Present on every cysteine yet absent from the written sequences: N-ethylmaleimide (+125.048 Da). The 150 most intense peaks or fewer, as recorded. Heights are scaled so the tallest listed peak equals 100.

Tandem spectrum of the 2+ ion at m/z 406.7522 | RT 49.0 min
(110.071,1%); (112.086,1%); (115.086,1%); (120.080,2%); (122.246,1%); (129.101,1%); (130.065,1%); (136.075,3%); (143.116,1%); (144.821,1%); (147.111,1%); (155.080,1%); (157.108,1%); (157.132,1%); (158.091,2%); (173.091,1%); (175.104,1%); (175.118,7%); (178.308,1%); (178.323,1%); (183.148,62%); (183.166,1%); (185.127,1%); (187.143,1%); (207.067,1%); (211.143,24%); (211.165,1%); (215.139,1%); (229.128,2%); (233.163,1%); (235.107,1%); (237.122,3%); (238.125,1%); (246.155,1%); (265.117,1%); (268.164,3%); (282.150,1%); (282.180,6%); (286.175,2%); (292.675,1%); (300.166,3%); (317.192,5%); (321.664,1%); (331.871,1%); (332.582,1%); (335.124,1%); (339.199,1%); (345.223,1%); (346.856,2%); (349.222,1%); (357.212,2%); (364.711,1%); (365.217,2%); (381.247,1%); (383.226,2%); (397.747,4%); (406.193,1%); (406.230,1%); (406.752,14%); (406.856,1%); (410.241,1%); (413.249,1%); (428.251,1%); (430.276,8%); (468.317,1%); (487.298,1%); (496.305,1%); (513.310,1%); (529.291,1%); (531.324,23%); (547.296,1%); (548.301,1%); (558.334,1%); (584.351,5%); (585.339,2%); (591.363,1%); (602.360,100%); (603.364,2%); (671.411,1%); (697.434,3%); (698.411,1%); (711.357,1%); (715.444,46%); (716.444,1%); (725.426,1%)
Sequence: PLATLAAR
How sure: high
Also possible: none
Mass error: -2.1 ppm
Bond coverage: 7 of 7
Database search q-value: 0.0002
Measured neutral mass: 811.490 Da
Order not shown by the fragments: none
Fragment assignments: 175.118: y1; 246.155: y2; 317.192: y3; 430.276: y4; 531.324: y5; 602.360: y6; 715.444: y7; 211.143: b2; 282.180: b3; 383.226: b4; 496.305: b5; 157.108: y1-H2O; 158.091: y1-NH3; 229.128: y2-NH3; 300.166: y3-NH3; 413.249: y4-NH3; 513.310: y5-H2O; 584.351: y6-H2O; 585.339: y6-NH3; 292.675: y6-H2O++; 697.434: y7-H2O; 698.411: y7-NH3; 349.222: y7-H2O++; 365.217: b4-H2O; 183.148: a2; 468.317: a5; 397.747: precursor-H2O++; 406.752: precursor++; 155.080: internal AT-H2O; 157.132: internal LA-CO; 173.091: internal AT; 185.127: internal LA; 187.143: internal TL-CO; 215.139: internal TL; 268.164: internal LAT-H2O; 286.175: internal LAT; 357.212: internal ATLA; 112.086: imm(R-NH3); 603.364: y6 13C; 716.444: y7 13C

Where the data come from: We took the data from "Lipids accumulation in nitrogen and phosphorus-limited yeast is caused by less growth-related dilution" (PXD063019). The study's record names Yarrowia lipolytica and Rhodotorula toruloides. Recorded for this sample: strain: IFO0880; material: cells; method: label-free data-dependent acquisition, Orbitrap Fusion Lumos. Digestion was done with trypsin. Fragmentation by HCD.